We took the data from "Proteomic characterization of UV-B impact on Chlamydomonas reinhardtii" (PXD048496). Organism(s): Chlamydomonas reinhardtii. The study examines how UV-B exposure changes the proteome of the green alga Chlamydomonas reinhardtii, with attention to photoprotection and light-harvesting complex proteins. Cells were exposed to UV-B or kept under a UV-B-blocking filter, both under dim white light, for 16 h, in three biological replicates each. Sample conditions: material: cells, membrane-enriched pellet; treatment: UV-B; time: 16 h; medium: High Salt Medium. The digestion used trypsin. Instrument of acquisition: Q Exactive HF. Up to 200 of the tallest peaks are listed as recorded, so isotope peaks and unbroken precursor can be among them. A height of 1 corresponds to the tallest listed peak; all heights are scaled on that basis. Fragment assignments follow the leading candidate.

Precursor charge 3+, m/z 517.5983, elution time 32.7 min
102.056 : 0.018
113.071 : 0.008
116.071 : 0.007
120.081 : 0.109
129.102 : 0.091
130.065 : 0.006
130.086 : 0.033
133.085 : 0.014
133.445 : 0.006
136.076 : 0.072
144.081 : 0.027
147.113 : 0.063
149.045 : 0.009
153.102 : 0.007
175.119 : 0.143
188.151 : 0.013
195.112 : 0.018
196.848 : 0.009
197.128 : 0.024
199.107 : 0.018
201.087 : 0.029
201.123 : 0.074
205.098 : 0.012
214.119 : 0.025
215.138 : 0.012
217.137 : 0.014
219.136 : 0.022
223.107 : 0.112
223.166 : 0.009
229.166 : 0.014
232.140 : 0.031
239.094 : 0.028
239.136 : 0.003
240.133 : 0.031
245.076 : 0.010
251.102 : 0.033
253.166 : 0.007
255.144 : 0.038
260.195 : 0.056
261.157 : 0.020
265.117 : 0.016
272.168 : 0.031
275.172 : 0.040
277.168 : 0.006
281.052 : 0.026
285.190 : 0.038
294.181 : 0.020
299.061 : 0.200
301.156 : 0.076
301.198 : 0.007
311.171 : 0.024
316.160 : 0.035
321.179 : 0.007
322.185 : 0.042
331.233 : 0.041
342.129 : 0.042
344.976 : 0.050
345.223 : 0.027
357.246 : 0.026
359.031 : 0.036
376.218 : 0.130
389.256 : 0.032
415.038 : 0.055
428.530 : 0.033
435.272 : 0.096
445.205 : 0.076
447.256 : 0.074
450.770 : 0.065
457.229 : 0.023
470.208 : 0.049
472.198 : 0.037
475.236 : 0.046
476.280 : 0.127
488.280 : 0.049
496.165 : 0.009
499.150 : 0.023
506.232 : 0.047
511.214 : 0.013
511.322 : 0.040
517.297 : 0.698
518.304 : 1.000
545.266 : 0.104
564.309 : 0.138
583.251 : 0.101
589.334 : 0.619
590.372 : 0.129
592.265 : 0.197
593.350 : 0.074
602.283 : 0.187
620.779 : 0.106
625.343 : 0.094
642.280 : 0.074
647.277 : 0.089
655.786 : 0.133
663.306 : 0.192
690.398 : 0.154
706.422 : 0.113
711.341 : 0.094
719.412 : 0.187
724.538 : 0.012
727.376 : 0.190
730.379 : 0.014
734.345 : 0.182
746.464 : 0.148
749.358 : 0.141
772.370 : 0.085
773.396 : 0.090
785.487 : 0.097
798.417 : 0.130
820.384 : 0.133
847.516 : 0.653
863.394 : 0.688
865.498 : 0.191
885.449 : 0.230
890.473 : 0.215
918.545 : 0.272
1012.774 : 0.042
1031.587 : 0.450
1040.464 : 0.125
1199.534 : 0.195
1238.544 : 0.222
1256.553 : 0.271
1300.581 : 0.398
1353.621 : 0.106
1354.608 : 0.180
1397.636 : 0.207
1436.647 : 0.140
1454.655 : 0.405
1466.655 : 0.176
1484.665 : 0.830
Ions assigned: 102.056 is imm E, 120.081 is imm F, 129.102 is y1-H2O, 130.086 is y1-NH3, 147.113 is y1, 199.107 is b2-NH3, 201.123 is y2-NH3, 214.119 is int(AAA), 223.107 is b4++, 275.172 is y3, 376.218 is y4, 445.205 is b4, 447.256 is y5, 589.334 is y7, 592.265 is b5, 663.306 is b6, 734.345 is b7, 863.394 is b8
Call: KSNDFAAEVAAATGAK
Assignment confidence: secure
Modified residues: none
Formula: C66H107N19O24
Precursor error: -0.4 ppm
Intensity explained: 19%
Order not fixed by the main ion series: K1-D4, G14-A15